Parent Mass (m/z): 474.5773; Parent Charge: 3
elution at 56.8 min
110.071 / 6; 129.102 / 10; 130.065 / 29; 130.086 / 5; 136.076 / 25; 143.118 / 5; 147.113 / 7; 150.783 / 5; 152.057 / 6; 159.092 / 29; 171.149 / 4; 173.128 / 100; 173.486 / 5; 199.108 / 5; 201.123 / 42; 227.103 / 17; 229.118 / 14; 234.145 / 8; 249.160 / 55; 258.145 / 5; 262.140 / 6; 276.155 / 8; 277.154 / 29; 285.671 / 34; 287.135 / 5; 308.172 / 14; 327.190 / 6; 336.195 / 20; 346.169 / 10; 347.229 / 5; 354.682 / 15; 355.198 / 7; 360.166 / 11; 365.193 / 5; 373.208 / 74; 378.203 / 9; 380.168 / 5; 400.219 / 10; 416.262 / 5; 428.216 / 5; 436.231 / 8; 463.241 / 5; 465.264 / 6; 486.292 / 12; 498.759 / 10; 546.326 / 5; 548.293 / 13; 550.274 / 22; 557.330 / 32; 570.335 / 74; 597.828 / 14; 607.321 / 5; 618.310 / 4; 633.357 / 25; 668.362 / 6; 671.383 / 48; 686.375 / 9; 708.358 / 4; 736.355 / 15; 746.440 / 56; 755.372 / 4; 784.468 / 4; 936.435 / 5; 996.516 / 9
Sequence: AVHGANWEALPEK (99%)
Molecular formula: C64H96N18O19
Residues the ladder does not order: A1-H3
Peaks accounted for: 147.113 y1, 276.155 y2, 373.208 y3, 486.292 y4, 557.330 y5, 686.375 y6, 308.172 b3, 365.193 b4, 436.231 b5, 550.274 b6, 736.355 b7, 936.435 b9, 129.102 y1-H2O, 130.086 y1-NH3, 258.145 y2-H2O, 355.198 y3-H2O, 668.362 y6-H2O, 428.216 y7-NH3++, 360.166 b7-NH3++, 143.118 a2, 708.358 a7, 380.168 int HGAN, 110.071 immonium H, 159.092 immonium W
Looks chimeric with: TVISQALSK (2+, m/z 473.78): 201.123 b2, 234.145 y2, 347.229 y3, 546.326 y5, 633.357 y6, 746.440 y7

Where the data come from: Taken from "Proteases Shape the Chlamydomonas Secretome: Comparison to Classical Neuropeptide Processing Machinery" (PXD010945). The biological material was derived from Chlamydomonas reinhardtii. Experimental condition: material: soluble secretome of mating gametes; extract: SDS-PAGE gel slice, tryptic digest. Proteins were subjected to digestion with trypsin. What were the spectra measured on? Orbitrap Fusion.